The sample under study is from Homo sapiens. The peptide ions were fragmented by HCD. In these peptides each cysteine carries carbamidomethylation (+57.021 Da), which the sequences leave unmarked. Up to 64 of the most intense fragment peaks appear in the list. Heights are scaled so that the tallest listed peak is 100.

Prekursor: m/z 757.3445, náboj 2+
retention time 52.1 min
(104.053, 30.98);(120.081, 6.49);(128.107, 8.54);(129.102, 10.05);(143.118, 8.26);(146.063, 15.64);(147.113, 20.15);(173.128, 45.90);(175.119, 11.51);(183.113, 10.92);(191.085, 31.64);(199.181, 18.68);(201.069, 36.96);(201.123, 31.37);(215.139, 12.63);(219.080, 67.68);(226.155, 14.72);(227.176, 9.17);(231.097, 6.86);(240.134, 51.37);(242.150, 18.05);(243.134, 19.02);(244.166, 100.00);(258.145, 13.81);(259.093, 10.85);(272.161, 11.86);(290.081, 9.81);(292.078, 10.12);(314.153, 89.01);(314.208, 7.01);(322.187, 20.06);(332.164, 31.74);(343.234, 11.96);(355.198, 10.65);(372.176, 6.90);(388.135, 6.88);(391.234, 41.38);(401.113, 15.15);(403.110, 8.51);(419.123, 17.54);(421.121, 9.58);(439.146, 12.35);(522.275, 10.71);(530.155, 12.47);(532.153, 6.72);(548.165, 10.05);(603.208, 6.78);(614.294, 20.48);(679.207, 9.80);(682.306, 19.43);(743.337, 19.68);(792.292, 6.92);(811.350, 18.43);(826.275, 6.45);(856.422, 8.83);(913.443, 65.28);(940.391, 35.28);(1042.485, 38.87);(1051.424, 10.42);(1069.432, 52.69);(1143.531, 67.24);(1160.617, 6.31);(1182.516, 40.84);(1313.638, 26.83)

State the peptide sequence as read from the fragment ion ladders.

The precursor m/z of 757.3445 at charge 2+ translates to a neutral mass of 1512.674 Da.

The y-ion series, read from the C-terminus, with a start of 19.018 (water plus a proton):
y1 147.113: +128.095 = K
y2 244.166: +97.053 = P
y3 391.234: +147.068 = F
y4 522.275: +131.041 = M
y5 682.306: +160.031 = C(+57.02)
y6 811.350: +129.044 = E
y7 940.391: +129.041 = E
y8 1069.432: +129.041 = E
y9 1182.516: +113.084 = L/I
Final y -> MH+: 331.17 = unidentified residues

b ladder from the N-terminus, baseline proton = 1.007:
b2 219.080: +218.073 = a gap (could be A + M(+15.99), or M + S, in either order)
b3 332.164: +113.084 = L/I

Reading, N- to C-terminus: [218.073 Da]LLEEECMFPK (unresolved stretches are given as masses). Read L as L or I.

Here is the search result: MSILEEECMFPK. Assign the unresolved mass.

Gap 218.073 -> MS (218.073)
Calculated mass 1512.666 Da; observed 1512.674 Da.

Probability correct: 0.99
Ion assignments: 147.113 y1, 244.166 y2, 391.234 y3, 522.275 y4, 682.306 y5, 811.350 y6, 940.391 y7, 1069.432 y8, 1182.516 y9, 219.080 b2, 332.164 b3, 129.102 y1-H2O, 226.155 y2-H2O, 1051.424 y8-H2O, 201.069 b2-H2O, 314.153 b3-H2O, 191.085 a2, 173.128 internal SI-CO, 183.113 internal SI-H2O, 199.181 internal IL-CO, 201.123 internal SI, 215.139 internal LE-CO, 227.176 internal IL, 231.097 internal EE-CO, 243.134 internal LE, 259.093 internal EE, 290.081 internal EC, 292.078 internal CM, 314.208 internal SIL, 372.176 internal LEE, 388.135 internal EEE, 401.113 internal EEC-H2O, 403.110 internal ECM-H2O, 419.123 internal EEC, 421.121 internal ECM, 439.146 internal CMF, 548.165 internal EEEC, 104.053 imm M, 120.081 imm F